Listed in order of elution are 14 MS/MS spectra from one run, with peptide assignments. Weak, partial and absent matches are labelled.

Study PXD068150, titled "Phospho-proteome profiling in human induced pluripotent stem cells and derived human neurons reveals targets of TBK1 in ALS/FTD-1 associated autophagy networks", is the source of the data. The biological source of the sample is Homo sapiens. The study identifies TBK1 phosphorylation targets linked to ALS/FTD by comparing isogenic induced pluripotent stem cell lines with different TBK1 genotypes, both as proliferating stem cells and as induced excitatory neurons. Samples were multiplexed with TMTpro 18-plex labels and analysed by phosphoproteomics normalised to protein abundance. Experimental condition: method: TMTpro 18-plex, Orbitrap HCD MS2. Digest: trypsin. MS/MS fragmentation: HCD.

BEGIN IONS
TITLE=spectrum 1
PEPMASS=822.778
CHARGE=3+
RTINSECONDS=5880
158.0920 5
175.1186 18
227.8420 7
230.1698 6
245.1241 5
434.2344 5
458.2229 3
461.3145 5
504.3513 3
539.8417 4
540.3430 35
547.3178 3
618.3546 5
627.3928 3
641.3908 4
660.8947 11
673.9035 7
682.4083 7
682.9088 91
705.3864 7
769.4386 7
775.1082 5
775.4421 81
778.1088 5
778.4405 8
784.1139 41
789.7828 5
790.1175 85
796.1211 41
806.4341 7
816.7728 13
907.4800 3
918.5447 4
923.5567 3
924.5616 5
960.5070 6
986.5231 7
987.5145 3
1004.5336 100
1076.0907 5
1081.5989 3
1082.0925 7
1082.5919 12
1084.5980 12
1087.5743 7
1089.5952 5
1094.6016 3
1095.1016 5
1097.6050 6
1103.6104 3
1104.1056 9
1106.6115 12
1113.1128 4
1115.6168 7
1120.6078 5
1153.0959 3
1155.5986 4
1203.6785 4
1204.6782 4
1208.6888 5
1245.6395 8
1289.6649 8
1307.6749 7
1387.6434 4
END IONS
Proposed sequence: (tmtpro)-RK(tmtpro)ADTTT(ph)PTTSAITASR
Probability correct: 99%
Other contenders: none found
Intensity explained: 52%
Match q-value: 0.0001
Source protein: Bromodomain-containing protein 3 (BRD3, Q15059)
Position in protein: 244-260
Peak annotations: 158.0920 [y1-NH3], 175.1186 [y1], 245.1241 [y2-NH3], 434.2344 [y4], 458.2229 [int(PTTSA)], 461.3145 [b1], 540.3430 [b4²⁺], 547.3178 [y5], 618.3546 [y6], 641.3908 [b6²⁺], 682.9088 [b7-H3PO4²⁺], 705.3864 [y7], 790.1175 [prec-H3PO4³⁺], 806.4341 [y8], 816.7728 [prec-H2O³⁺], 907.4800 [y9], 960.5070 [b12²⁺], 986.5231 [y10-H2O], 987.5145 [y10-NH3], 1004.5336 [y10], 1087.5743 [y11-H3PO4], 1289.6649 [y13-H3PO4], 1387.6434 [y13]

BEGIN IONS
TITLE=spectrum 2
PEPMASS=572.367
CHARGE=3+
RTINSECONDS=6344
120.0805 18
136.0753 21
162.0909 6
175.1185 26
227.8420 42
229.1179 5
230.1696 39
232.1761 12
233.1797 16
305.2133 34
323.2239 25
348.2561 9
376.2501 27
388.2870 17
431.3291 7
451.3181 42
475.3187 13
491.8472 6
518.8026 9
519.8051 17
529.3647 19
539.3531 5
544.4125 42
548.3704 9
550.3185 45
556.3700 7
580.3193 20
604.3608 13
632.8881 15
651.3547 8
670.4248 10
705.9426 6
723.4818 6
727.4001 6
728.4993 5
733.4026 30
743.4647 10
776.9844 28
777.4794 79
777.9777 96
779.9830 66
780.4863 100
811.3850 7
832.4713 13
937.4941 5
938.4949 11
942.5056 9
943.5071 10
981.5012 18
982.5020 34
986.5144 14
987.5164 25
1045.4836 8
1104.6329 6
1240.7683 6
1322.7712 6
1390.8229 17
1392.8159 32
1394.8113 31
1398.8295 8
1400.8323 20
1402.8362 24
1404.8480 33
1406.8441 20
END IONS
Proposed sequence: (tmtpro)-AVEEVK(tmtpro)K(tmtpro)
Probability correct: 90%
Other contenders: none found
Intensity explained: 16%
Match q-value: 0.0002
Source protein: KH domain-containing RNA-binding protein QKI (QKI, Q96PU8)
Position in protein: 171-177
Peak annotations: 305.2133 [tag ion], 348.2561 [a1], 376.2501 [b1], 451.3181 [y1], 475.3187 [b2], 491.8472 [y3²⁺], 556.3700 [y4²⁺], 604.3608 [b3], 632.8881 [b6²⁺], 670.4248 [y6²⁺], 733.4026 [b4], 832.4713 [b5], 1240.7683 [y5]

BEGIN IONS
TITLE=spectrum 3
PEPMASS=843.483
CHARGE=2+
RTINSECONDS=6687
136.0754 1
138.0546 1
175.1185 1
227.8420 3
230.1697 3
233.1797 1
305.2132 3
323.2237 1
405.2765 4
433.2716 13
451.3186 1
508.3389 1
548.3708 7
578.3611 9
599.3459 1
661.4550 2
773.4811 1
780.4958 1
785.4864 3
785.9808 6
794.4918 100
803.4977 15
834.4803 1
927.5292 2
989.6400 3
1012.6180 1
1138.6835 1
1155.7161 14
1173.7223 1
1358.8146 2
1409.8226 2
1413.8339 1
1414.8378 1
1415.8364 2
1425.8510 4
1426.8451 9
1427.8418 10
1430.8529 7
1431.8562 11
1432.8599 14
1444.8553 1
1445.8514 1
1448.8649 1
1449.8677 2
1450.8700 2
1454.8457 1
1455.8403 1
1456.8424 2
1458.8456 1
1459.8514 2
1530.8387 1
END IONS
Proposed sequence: (tmtpro)-QPS(ph)ATRLPK(tmtpro)
Probability correct: 98%
Other contenders: none found
Intensity explained: 56%
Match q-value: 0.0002
Peak annotations: 305.2132 [tag ion], 405.2765 [a1], 433.2716 [b1], 451.3186 [y1], 548.3708 [y2], 578.3611 [y8-H3PO4²⁺], 599.3459 [b3-H3PO4], 661.4550 [y3], 794.4918 [prec-H3PO4²⁺], 834.4803 [prec-H2O²⁺], 927.5292 [b6-H3PO4], 989.6400 [y6], 1155.7161 [y8-H3PO4]

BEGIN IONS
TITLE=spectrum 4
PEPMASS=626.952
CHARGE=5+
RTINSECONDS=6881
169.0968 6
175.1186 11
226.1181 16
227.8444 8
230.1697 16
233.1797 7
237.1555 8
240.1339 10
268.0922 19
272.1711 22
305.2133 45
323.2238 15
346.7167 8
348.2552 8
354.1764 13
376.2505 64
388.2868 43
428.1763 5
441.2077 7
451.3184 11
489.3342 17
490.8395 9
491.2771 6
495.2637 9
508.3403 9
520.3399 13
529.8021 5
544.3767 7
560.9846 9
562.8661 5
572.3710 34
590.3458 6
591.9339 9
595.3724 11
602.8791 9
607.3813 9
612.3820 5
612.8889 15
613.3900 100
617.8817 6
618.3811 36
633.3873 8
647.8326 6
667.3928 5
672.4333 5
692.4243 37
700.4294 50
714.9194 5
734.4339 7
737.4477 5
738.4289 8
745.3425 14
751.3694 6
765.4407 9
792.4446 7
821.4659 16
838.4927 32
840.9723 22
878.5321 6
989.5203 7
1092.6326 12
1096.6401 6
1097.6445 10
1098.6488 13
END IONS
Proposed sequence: (tmtpro)-APVQPQQSPAAAPGGTDEK(tmtpro)PSGK(tmtpro)
Probability correct: 90%
Other contenders: none found
Intensity explained: 43%
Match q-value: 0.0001
Source protein: 26S proteasome non-ATPase regulatory subunit 2 (PSMD2, Q13200)
Position in protein: 9-31
Peak annotations: 226.1181 [int(APG)], 240.1339 [int(PAA)], 305.2133 [tag ion], 346.7167 [y4²⁺], 348.2552 [a1], 354.1764 [int(QPQ)], 376.2505 [b1], 428.1763 [int(PGGTD)], 441.2077 [int(PQQS)], 451.3184 [y1], 508.3403 [y2], 544.3767 [a3], 560.9846 [y11³⁺], 562.8661 [y5²⁺], 572.3710 [b3], 595.3724 [y3], 618.3811 [y6-H2O²⁺], 672.4333 [a4], 692.4243 [y4], 700.4294 [b4], 792.4446 [y10²⁺], 840.9723 [y11²⁺]

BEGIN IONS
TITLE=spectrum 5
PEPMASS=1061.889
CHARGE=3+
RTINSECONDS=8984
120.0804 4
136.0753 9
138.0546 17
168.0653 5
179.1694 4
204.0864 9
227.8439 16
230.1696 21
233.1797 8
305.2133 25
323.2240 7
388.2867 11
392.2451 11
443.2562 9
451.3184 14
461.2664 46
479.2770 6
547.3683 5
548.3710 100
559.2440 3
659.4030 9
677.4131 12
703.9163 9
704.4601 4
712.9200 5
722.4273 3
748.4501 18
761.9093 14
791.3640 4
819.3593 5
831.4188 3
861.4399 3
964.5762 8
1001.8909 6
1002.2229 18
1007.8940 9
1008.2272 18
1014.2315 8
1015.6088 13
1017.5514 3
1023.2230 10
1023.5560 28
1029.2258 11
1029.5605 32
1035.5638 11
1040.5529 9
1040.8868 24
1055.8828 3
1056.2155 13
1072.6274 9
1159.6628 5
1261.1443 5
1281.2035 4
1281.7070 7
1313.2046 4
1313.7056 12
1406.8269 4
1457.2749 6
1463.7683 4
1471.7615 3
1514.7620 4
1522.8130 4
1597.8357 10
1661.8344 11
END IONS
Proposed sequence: (tmtpro)-SS(ph)PYGTLK(tmtpro)PEEM(ox)SGPGLAEPK(tmtpro)
Probability correct: 95%
Other contenders: none found
Intensity explained: 63%
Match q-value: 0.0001
Source protein: Protein PRRC2B (PRRC2B, Q5JSZ5)
Position in protein: 1690-1710
Peak annotations: 136.0753 [Y immonium], 305.2133 [tag ion], 392.2451 [b1], 451.3184 [y1], 461.2664 [b2-H3PO4], 548.3710 [y2], 559.2440 [b2], 659.4030 [y3-H2O], 677.4131 [y3], 704.4601 [int(GTLK(tmtpro))], 712.9200 [b8-H3PO4²⁺], 748.4501 [y4], 761.9093 [b8²⁺], 791.3640 [a4], 819.3593 [b4], 831.4188 [y13²⁺], 964.5762 [int(PYGTLK(tmtpro))], 1015.6088 [y7], 1029.2258 [prec-H3PO4³⁺], 1029.5605 [prec-H3PO4³⁺+i], 1040.5529 [prec-CH4SO³⁺], 1040.8868 [prec-CH4SO³⁺+i], 1055.8828 [prec-H2O³⁺], 1056.2155 [prec-NH3³⁺], 1072.6274 [y8], 1159.6628 [y9], 1281.2035 [y19-CH4SO²⁺], 1281.7070 [y19-CH4SO²⁺+i], 1313.2046 [y19²⁺], 1313.7056 [y19²⁺+i], 1522.8130 [b8], 1597.8357 [y13-CH4SO], 1661.8344 [y13]

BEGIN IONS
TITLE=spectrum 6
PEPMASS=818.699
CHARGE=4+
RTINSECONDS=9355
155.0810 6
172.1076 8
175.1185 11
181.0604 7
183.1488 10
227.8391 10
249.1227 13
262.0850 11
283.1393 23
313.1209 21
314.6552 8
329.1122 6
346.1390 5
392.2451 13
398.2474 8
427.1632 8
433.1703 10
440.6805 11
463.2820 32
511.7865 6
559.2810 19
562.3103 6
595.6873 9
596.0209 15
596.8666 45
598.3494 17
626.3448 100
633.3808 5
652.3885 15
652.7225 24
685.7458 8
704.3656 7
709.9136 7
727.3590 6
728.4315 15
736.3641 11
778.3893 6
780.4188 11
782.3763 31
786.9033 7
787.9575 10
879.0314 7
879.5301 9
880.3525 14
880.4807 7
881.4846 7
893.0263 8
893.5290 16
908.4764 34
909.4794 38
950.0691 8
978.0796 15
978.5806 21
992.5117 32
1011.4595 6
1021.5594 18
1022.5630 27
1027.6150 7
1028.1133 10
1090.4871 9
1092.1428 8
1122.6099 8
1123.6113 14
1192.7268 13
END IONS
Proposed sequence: (tmtpro)-RSK(tmtpro)PDPEVGPLLGVQPLPGS(ph)PTADR
Probability correct: 98%
Other contenders: none found
Intensity explained: 39%
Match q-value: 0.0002
Source protein: Zinc finger and BTB domain-containing protein 3 (ZBTB3, Q9H5J0)
Position in protein: 530-554
Peak annotations: 175.1185 [y1], 314.6552 [y6-H3PO4²⁺], 398.2474 [b5³⁺], 440.6805 [y8²⁺], 559.2810 [y5], 595.6873 [b11³⁺], 596.0209 [b11³⁺+i], 596.8666 [b5²⁺], 633.3808 [b12³⁺], 652.3885 [b13³⁺], 652.7225 [b13³⁺+i], 709.9136 [b7²⁺], 782.3763 [y8-H3PO4], 787.9575 [b9²⁺], 880.3525 [y8], 893.0263 [b11²⁺], 893.5290 [b11²⁺+i], 978.0796 [b13²⁺], 978.5806 [b13²⁺+i], 992.5117 [y10-H3PO4], 1027.6150 [b14²⁺], 1028.1133 [b14²⁺+i], 1090.4871 [y10], 1192.7268 [b5]

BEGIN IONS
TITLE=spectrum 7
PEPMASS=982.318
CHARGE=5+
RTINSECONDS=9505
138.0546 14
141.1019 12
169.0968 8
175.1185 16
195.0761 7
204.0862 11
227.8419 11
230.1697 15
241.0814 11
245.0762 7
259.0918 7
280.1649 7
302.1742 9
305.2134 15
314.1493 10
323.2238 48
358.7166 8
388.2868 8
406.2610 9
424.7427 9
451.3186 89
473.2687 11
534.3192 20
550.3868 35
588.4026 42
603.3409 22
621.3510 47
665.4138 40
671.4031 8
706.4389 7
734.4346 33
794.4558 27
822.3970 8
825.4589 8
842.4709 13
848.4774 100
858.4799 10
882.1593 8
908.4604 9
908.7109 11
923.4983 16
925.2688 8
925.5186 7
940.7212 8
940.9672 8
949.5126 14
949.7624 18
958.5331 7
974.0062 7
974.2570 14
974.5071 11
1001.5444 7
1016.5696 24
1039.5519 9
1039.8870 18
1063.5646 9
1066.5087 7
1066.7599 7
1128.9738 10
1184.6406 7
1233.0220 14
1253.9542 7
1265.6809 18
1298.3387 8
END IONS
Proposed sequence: (tmtpro)-TQSLNPAPFS(ph)PLTAQQM(ox)K(tmtpro)PEK(tmtpro)PS(ph)TLQRPQETVIR
Probability correct: 40%
Other contenders: (tmtpro)-TQSLNPAPFS(ph)PLT(ph)AQQM(ox)K(tmtpro)PEK(tmtpro)PSTLQRPQETVIR, probability 20%; (tmtpro)-TQSLNPAPFS(ph)PLTAQQM(ox)K(tmtpro)PEK(tmtpro)PST(ph)LQRPQETVIR, probability 20%
These differ only in where the modification sits.
Peak annotations for the first candidate: 175.1185 [y1], 305.2134 [tag ion], 406.2610 [b1], 534.3192 [b2], 603.3409 [b3-H2O], 621.3510 [b3], 706.4389 [a4], 734.4346 [b4], 842.4709 [y7], 848.4774 [b5], 1016.5696 [b7]

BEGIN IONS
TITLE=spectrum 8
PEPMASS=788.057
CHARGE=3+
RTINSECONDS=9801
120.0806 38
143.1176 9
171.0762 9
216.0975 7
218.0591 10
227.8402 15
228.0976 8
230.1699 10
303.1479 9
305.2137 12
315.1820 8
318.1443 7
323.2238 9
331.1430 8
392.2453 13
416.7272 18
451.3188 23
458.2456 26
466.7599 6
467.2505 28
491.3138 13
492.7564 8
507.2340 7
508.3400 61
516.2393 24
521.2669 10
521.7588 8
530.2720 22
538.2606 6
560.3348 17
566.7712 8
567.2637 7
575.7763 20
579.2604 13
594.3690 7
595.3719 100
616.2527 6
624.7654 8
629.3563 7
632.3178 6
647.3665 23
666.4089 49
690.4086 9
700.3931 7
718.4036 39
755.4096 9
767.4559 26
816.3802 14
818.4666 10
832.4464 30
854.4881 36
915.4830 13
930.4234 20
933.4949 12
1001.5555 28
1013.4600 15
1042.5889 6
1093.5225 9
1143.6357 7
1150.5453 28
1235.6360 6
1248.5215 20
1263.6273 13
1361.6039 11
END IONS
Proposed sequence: (tmtpro)-SVS(ph)SANTC(cam)GIFSTASGK(tmtpro)
Probability correct: 75%
Other contenders: (tmtpro)-SVSS(ph)ANTC(cam)GIFSTASGK(tmtpro), probability 20%
These differ only in where the modification sits.
Source protein: Breast cancer type 2 susceptibility protein (BRCA2, P51587)
Position in protein: 1968-1984
Peak annotations for the first candidate: 120.0806 [F immonium], 216.0975 [int(NT)], 218.0591 [int(C(cam)G)], 305.2137 [tag ion], 331.1430 [int(C(cam)GI)], 392.2453 [b1], 451.3188 [y1], 491.3138 [b2], 508.3400 [y2], 560.3348 [b3-H3PO4], 595.3719 [y3], 647.3665 [b4-H3PO4], 666.4089 [y4], 718.4036 [b5-H3PO4], 767.4559 [y5], 816.3802 [b5], 832.4464 [b6-H3PO4], 854.4881 [y6], 930.4234 [b6], 933.4949 [b7-H3PO4], 1001.5555 [y7], 1013.4600 [b7-H2O], 1093.5225 [b8-H3PO4], 1150.5453 [b9-H3PO4], 1248.5215 [b9], 1263.6273 [b10-H3PO4], 1361.6039 [b10]

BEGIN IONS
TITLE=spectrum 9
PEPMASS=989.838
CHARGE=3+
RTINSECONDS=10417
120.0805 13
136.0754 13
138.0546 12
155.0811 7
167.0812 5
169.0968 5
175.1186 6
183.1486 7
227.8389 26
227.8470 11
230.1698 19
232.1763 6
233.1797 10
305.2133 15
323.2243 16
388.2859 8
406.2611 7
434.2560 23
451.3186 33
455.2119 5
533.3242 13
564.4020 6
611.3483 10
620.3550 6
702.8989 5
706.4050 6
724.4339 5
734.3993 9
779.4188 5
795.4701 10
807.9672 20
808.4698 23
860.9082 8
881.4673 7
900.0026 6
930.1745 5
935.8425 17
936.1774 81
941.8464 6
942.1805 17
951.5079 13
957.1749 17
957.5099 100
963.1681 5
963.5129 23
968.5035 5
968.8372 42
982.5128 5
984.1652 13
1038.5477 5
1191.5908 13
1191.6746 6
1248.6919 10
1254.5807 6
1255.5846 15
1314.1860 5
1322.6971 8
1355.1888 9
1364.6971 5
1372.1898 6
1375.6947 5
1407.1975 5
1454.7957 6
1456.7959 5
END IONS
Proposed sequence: (tmtpro)-EVSNFTM(ox)GS(ph)PLRGPGLEALC(cam)K(tmtpro)
Probability correct: 98%
Other contenders: none found
Intensity explained: 33%
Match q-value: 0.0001
Source protein: Transcription regulator protein BACH2 (BACH2, Q9BYV9)
Position in protein: 401-421
Peak annotations: 120.0805 [F immonium], 305.2133 [tag ion], 406.2611 [a1], 434.2560 [b1], 451.3186 [y1], 533.3242 [b2], 611.3483 [y2], 620.3550 [b3], 702.8989 [y10²⁺], 706.4050 [a4], 724.4339 [y3], 734.3993 [b4], 795.4701 [y4], 807.9672 [y12²⁺], 808.4698 [y12²⁺+i], 881.4673 [b5], 957.1749 [prec-H3PO4³⁺], 968.5035 [prec-CH4SO³⁺], 982.5128 [b6], 984.1652 [prec-NH3³⁺], 1191.6746 [y8], 1248.6919 [y9], 1255.5846 [b9-H3PO4]

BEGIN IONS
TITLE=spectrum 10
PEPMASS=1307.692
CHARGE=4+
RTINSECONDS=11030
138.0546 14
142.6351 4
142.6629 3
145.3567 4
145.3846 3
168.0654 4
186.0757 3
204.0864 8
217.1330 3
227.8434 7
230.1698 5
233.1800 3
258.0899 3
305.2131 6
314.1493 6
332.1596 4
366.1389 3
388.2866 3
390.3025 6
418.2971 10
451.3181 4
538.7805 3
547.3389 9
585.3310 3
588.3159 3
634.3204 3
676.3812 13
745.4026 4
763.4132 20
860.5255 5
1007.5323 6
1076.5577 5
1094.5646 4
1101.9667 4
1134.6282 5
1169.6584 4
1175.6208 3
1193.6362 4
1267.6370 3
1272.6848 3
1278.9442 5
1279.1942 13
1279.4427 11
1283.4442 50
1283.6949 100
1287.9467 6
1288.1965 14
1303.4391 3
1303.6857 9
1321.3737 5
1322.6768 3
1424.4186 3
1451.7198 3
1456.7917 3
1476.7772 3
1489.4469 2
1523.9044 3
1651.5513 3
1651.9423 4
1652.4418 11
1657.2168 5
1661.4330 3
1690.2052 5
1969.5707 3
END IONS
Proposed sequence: (tmtpro)-IEESPFSVEESSTTPC(cam)PLLTGGRPLPTLEVK(tmtpro)PPDRPSS(ph)K(tmtpro)
Probability correct: 55%
Other contenders: (tmtpro)-IEESPFSVEESSTTPC(cam)PLLTGGRPLPTLEVK(tmtpro)PPDRPS(ph)SK(tmtpro), probability 35%
These differ only in where the modification sits.
Source protein: Splicing factor, suppressor of white-apricot homolog (SFSWAP, Q12872)
Position in protein: 706-744
Peak annotations for the first candidate: 305.2131 [tag ion], 314.1493 [int(SPF-H2O)], 332.1596 [int(SPF)], 390.3025 [a1], 418.2971 [b1], 451.3181 [y1], 547.3389 [b2], 585.3310 [y8-H3PO4²⁺], 634.3204 [y8²⁺], 676.3812 [b3], 745.4026 [b4-H2O], 763.4132 [b4], 860.5255 [y5-H3PO4], 1007.5323 [b6], 1076.5577 [b7-H2O], 1094.5646 [b7], 1169.6584 [y8-H3PO4], 1175.6208 [b8-H2O], 1193.6362 [b8], 1267.6370 [y8], 1303.4391 [prec-NH3⁴⁺], 1303.6857 [prec-NH3⁴⁺+i], 1322.6768 [b9], 1451.7198 [b10], 1651.9423 [y25-H3PO4²⁺], 1652.4418 [y25-H3PO4²⁺+i]

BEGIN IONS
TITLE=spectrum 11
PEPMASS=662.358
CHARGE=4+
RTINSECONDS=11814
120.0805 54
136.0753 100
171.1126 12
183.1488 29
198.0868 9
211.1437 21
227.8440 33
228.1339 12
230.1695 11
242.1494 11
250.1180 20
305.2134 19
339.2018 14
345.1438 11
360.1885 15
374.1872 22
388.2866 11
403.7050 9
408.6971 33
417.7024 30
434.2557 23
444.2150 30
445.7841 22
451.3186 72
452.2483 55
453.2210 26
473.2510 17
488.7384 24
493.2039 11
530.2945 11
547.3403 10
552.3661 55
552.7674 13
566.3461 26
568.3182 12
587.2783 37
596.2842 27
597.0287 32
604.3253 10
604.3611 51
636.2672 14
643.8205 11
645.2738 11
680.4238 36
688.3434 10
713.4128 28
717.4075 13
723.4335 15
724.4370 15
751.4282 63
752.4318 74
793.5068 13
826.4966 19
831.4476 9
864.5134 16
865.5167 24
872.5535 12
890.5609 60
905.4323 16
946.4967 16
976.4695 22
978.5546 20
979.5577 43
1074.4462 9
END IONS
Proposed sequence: (tmtpro)-M(ox)PS(ph)ESAAQSLAVALPLQTK(tmtpro)
Probability correct: 80%
Other contenders: (tmtpro)-M(ox)PSES(ph)AAQSLAVALPLQTK(tmtpro), probability 10%
These differ only in where the modification sits.
Source protein: Pleiotropic regulator 1 (PLRG1, O43660)
Position in protein: 117-135
Peak annotations for the first candidate: 242.1494 [int(AVA)], 305.2134 [tag ion], 339.2018 [int(PLQ)], 445.7841 [y5²⁺], 451.3186 [y1], 452.2483 [b1], 552.3661 [y2], 680.4238 [y3], 793.5068 [y4], 872.5535 [y5-H2O], 890.5609 [y5], 905.4323 [b6-H3PO4], 976.4695 [b7-H3PO4], 1074.4462 [b7]

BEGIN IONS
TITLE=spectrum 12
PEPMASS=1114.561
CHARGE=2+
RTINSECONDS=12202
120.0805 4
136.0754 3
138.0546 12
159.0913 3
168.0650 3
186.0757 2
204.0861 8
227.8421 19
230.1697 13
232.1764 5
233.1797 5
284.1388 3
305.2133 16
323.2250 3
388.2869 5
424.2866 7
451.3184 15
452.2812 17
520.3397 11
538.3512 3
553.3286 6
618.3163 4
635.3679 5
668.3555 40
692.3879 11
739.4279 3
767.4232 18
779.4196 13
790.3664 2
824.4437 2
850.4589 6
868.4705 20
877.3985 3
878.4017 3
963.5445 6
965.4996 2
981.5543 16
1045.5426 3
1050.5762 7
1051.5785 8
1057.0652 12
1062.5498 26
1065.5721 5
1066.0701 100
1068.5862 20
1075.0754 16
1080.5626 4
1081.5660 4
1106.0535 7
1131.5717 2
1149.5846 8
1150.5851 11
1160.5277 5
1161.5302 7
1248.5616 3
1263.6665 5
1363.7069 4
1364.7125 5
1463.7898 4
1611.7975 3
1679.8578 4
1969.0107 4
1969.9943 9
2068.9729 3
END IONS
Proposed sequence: (tmtpro)-FTDVTLSPWSGDS(ph)K(tmtpro)
Probability correct: 99%
Other contenders: none found
Intensity explained: 57%
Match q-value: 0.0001
Source protein: Protein Aster-A (GRAMD1A, Q96CP6)
Position in protein: 403-416
Peak annotations: 120.0805 [F immonium], 159.0913 [W immonium], 284.1388 [int(PW)], 305.2133 [tag ion], 424.2866 [a1], 451.3184 [y1], 452.2812 [b1], 520.3397 [y2-H3PO4], 553.3286 [b2], 618.3163 [y2], 635.3679 [y3-H3PO4], 668.3555 [b3], 692.3879 [y4-H3PO4], 739.4279 [a4], 767.4232 [b4], 779.4196 [y5-H3PO4], 790.3664 [y4], 850.4589 [b5-H2O], 868.4705 [b5], 877.3985 [y5], 878.4017 [y5+i], 963.5445 [b6-H2O], 965.4996 [y6-H3PO4], 981.5543 [b6], 1050.5762 [b7-H2O], 1051.5785 [b7-H2O+i], 1062.5498 [y7-H3PO4], 1065.5721 [prec-H3PO4²⁺], 1068.5862 [b7], 1106.0535 [prec-NH3²⁺], 1149.5846 [y8-H3PO4], 1150.5851 [y8-H3PO4+i], 1160.5277 [y7], 1161.5302 [y7+i], 1363.7069 [y10-H3PO4], 1364.7125 [y10-H3PO4+i]

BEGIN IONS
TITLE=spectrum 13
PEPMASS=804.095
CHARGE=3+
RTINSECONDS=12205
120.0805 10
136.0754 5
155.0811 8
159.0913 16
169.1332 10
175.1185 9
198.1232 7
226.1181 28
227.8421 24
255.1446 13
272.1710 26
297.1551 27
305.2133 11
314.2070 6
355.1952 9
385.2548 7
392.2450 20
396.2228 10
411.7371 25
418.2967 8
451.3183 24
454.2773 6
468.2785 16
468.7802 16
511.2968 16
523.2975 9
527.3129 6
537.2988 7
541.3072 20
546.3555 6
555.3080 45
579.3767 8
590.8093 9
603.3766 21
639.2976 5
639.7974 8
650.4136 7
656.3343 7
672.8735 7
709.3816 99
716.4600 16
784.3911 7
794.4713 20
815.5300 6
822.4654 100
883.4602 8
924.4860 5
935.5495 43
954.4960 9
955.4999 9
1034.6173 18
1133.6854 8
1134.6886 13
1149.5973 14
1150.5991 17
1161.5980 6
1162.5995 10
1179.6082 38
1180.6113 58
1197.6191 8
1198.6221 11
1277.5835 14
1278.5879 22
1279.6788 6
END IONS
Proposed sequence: (tmtpro)-SYPGLLVVPQAVQDSS(ph)LPR
Probability correct: 85%
Other contenders: (tmtpro)-SYPGLLVVPQAVQDS(ph)SLPR, probability 10%
These differ only in where the modification sits.
Intensity explained: 58%
Source protein: Myotubularin-related protein 13 (SBF2, Q86WG5)
Position in protein: 1152-1170
Peak annotations for the first candidate: 136.0754 [Y immonium], 155.0811 [int(PG)], 175.1185 [y1], 198.1232 [int(PQ-CO)], 226.1181 [int(PQ)], 255.1446 [y2-NH3], 272.1710 [y2], 297.1551 [int(PQA)], 305.2133 [tag ion], 385.2548 [y3], 392.2450 [b1], 396.2228 [int(VPQA)], 454.2773 [y4-H3PO4], 527.3129 [a2], 537.2988 [b2-H2O], 541.3072 [y5-H3PO4], 555.3080 [b2], 656.3343 [y6-H3PO4], 709.3816 [b4], 784.3911 [y7-H3PO4], 794.4713 [a5], 822.4654 [b5], 883.4602 [y8-H3PO4], 935.5495 [b6], 954.4960 [y9-H3PO4], 955.4999 [y9-H3PO4+i], 1034.6173 [b7], 1133.6854 [b8], 1179.6082 [y11-H3PO4], 1277.5835 [y11]

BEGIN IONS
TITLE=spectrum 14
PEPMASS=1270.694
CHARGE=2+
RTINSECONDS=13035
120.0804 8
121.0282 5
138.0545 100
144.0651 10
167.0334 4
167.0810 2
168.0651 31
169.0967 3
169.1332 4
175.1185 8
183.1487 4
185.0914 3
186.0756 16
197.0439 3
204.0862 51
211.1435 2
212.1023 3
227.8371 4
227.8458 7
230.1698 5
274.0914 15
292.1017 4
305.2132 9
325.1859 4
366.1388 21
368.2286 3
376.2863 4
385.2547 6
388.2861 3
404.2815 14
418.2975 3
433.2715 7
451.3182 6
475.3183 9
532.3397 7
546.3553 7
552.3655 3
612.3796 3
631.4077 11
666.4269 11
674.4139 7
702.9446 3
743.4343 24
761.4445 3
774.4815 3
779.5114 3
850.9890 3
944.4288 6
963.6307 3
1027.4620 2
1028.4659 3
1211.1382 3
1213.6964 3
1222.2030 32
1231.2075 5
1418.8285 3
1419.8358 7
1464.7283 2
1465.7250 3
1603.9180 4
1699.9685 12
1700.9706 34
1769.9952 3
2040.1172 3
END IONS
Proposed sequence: (tmtpro)-VAAQS(ph)PPSPASAEALLPALPLR
Probability correct: 80%
Other contenders: (tmtpro)-VAAQSPPS(ph)PASAEALLPALPLR, probability 20%
These differ only in where the modification sits.
Source protein: Centrosomal protein of 170 kDa protein B (CEP170B, Q9Y4F5)
Position in protein: 1541-1562
Peak annotations for the first candidate: 175.1185 [y1], 305.2132 [tag ion], 368.2286 [y3-NH3], 376.2863 [a1], 385.2547 [y3], 404.2815 [b1], 475.3183 [b2], 546.3553 [b3], 666.4269 [y6], 674.4139 [b4], 743.4343 [b5-H3PO4], 779.5114 [y7], 963.6307 [y9], 1418.8285 [y14], 1699.9685 [y17]